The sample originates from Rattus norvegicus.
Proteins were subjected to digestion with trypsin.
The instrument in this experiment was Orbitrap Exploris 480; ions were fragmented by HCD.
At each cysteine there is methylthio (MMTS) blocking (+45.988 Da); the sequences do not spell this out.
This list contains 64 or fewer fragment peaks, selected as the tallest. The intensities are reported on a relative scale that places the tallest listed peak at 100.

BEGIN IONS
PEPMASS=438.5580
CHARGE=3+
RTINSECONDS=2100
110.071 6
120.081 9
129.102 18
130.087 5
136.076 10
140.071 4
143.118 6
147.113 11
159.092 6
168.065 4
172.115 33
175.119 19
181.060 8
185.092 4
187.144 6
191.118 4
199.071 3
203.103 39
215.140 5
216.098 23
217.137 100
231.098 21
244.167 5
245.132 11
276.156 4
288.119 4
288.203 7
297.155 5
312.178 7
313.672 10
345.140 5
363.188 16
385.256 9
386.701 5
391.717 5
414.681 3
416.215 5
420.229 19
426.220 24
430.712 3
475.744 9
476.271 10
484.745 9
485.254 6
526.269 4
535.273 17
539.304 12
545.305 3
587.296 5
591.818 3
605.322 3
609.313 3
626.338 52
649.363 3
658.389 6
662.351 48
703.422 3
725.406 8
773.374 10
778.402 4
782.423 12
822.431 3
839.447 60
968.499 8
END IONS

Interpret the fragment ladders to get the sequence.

Taking the precursor at m/z 438.5580 with its charge of 3+, we get a neutral mass of 1312.652 Da.

y fragments, read from the C-terminus, starting with one water and one proton (19.018):
y1 175.119: +156.101 = R
y2 312.178: +137.059 = H
y3 426.220: +114.042 = N
y4 539.304: +113.084 = L/I
y5 626.338: +87.034 = S
y6 725.406: +99.068 = V
y7 782.423: +57.017 = G
y8 839.447: +57.024 = G
y9 968.499: +129.052 = E
Between the last y ion and the whole peptide (MH+): 345.16 = residues left unassigned

Combined: <gap 345.16>EGGVSLNHR. These steps give only the mass of each gap. L stands for leucine or isoleucine, which have the same mass.

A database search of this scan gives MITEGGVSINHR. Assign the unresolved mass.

345.16 Da is MIT, whose residues add up to 345.172.
Total: 1312.656 Da calculated, 1312.652 Da from the precursor.

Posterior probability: 99%
Peaks accounted for:
110.071,Imm-H
175.119,y1
187.144,internal IT-CO
203.103,internal TE-CO
215.140,internal IT
217.137,a2
231.098,internal TE
245.132,b2
288.119,internal TEG
312.178,y2
313.672,y5++
345.140,internal TEGG
391.717,y7++
420.229,y8++
426.220,y3
475.744,y9-H2O++
484.745,y9++
526.269,y10-H2O++
535.273,y10++
539.304,y4
591.818,y11++
609.313,y5-NH3
626.338,y5
725.406,y6
782.423,y7
839.447,y8
968.499,y9